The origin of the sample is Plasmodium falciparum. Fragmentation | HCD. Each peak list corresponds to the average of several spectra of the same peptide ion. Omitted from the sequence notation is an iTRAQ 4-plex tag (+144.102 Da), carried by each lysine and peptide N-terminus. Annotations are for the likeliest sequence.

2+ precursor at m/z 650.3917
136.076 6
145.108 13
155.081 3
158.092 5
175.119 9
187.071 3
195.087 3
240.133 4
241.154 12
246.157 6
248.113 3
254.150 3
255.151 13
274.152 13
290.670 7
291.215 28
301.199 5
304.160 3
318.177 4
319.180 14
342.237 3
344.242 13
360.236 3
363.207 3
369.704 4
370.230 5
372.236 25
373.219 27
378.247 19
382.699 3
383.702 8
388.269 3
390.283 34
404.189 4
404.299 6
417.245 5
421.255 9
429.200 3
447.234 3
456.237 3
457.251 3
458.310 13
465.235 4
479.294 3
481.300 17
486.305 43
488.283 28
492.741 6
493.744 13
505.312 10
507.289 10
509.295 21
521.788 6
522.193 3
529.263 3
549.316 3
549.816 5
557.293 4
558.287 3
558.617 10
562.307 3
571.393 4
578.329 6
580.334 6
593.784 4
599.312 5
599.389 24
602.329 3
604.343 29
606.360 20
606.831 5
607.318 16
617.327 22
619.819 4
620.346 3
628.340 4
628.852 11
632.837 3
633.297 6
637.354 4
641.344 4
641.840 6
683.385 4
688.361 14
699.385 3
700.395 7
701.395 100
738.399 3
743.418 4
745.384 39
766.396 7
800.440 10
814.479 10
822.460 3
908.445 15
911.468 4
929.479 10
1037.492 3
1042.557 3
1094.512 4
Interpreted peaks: 291.215 y(1), 378.247 y(2), 507.289 y(3), 604.343 y(4), 701.395 y(5), 814.479 y(6), 274.152 b(1), 373.219 b(2), 486.305 b(3), 599.389 b(4), 360.236 y(2)-H2O, 683.385 y(5)-H2O, 246.157 a(1), 458.310 a(3), 571.393 a(4), 145.108 whole tag
Proposed peptide: EVILPPESK
Estimated confidence: 0.99
Runners-up: n/a
Mods: only the fixed ones; Molecular formula: C54[13C]6H102N12[15N]2O17; Calculated monoisotopic mass: 1298.7689 Da; Matched intensity: 35%; Cleavages seen: 8 of 8; Order taken from the database: none